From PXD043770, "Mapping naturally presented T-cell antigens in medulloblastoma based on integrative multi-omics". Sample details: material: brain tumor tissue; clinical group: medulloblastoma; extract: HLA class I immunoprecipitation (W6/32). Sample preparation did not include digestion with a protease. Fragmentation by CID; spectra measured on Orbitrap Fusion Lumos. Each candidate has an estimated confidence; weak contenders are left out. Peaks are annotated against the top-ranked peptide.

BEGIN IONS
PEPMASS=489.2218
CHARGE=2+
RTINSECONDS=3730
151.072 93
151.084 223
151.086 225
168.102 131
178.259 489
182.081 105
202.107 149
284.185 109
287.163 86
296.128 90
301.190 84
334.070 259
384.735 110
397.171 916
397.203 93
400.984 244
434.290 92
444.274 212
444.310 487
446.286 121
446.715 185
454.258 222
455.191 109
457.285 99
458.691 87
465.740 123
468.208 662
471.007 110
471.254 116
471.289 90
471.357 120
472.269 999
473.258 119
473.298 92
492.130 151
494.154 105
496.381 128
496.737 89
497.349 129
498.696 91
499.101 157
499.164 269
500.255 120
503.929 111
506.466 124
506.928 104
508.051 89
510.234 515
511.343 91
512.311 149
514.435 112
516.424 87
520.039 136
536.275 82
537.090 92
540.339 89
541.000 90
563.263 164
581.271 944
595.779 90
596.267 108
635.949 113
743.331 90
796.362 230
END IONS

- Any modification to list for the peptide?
  No modifications to list.

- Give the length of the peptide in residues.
  It has 9 residues.

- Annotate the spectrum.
  182.081  y1
397.171  y3
468.208  y4
510.234  b5
563.263  b6-H2O
581.271  b6
596.267  y6
743.331  y7
796.362  b8

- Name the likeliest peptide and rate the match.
  SFFGAASQY (prob. 98%)